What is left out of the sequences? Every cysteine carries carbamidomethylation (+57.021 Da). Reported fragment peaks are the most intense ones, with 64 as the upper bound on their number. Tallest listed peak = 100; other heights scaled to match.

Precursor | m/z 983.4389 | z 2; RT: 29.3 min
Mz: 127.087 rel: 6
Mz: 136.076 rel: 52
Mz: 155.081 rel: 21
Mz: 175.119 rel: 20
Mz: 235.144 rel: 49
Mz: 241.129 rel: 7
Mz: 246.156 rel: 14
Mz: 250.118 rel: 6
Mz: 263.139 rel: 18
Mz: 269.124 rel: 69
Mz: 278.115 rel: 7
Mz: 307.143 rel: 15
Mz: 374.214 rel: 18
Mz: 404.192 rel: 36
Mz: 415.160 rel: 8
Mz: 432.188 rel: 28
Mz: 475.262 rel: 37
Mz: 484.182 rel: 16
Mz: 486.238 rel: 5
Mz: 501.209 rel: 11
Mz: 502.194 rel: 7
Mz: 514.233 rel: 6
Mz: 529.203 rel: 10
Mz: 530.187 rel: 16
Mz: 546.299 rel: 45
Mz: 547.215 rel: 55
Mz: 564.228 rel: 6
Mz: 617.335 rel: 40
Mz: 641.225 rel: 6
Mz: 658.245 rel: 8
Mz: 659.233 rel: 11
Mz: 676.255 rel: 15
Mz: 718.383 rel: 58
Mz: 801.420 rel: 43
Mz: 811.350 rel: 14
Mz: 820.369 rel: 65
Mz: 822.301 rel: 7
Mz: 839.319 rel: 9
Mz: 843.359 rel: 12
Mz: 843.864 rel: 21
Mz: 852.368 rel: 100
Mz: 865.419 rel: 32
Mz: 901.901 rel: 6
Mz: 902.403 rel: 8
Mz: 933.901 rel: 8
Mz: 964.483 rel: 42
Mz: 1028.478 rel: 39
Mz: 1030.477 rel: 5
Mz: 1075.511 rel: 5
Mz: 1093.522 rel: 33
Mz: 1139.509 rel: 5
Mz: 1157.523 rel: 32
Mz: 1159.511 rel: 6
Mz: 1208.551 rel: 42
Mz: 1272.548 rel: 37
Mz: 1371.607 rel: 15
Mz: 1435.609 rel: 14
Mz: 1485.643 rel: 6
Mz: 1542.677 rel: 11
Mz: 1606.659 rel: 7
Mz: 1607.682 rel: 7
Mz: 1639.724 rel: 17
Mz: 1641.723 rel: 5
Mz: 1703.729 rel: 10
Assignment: VYPGNYDEYM[+15.9949]TAATQAR, probability 0.99
Matched intensity: 83%
Bond coverage: 14 of 16
Precursor neutral mass: 1964.863 Da
Order taken from the database: P3-N5
Labelled peaks:
y1+: 175.12
y2+: 246.16
y3+: 374.21
y4+: 475.26
y5+: 546.30
y6+: 617.34
y7+: 718.38
y8+: 865.42
y9+: 1028.48
y10+: 1157.52
y11+: 1272.55
y12+: 1435.61
y15+: 1703.73
y15++: 852.37
y16++: 933.90
b2+: 263.14
y8-CH4SO+: 801.42
y9-CH4SO+: 964.48
y10-CH4SO+: 1093.52
y10-H2O+: 1139.51
y11-CH4SO+: 1208.55
y12-CH4SO+: 1371.61
y14-CH4SO+: 1542.68
y15-CH4SO+: 1639.72
y15-CH4SO++: 820.37
y15-H2O++: 843.36
y16-CH4SO++: 901.90
b5-NH3+: 514.23
a2+: 235.14
internal PG-CO: 127.09
internal PG: 155.08
internal NY-CO: 250.12
internal PGN: 269.12
internal NY: 278.12
internal YPGN: 432.19
internal PGNYD: 547.22
internal PGNYDE: 676.26
immonium Y: 136.08
y15-H2O++ M+1: 843.86
y16-CH4SO++ M+1: 902.40

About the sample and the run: Proteolytic enzyme: trypsin. Note that the data were acquired on Q Exactive with HCD fragmentation.